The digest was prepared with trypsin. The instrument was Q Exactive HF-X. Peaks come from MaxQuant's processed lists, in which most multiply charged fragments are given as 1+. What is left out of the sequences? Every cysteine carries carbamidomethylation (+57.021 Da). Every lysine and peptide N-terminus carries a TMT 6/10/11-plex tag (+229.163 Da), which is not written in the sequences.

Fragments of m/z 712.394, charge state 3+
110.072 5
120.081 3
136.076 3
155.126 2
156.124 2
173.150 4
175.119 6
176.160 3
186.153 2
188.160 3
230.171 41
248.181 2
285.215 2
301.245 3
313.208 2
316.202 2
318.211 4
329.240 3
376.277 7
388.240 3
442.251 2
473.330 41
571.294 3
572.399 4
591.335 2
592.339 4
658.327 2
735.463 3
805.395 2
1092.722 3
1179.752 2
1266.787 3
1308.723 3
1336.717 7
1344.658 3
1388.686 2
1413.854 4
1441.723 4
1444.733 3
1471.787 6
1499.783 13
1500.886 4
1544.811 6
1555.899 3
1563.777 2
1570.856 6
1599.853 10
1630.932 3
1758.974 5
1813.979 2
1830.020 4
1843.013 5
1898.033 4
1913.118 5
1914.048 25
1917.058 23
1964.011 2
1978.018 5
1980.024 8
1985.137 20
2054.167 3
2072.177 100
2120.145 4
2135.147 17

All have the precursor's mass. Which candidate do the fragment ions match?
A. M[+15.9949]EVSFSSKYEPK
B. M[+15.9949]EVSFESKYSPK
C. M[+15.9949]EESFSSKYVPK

Chosen: C (M[+15.9949]EESFSSKYVPK). Matched b and y ions by option: 3 for A, 3 for B and 11 for C.

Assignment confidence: confident, 99%
Ions assigned: 120.08 is imm F; 136.08 is imm Y; 230.17 is whole tag; 376.28 is y1; 442.25 is b2-CH4SO; 473.33 is y2; 571.29 is b3-CH4SO; 572.40 is y3; 658.33 is b4-CH4SO; 735.46 is y4; 805.40 is b5-CH4SO; 1092.72 is y5; 1179.75 is y6; 1266.79 is y7; 1336.72 is b8-CH4SO; 1413.85 is y8; 1499.78 is b9-CH4SO; 1500.89 is y9; 1563.78 is b9; 1758.97 is y11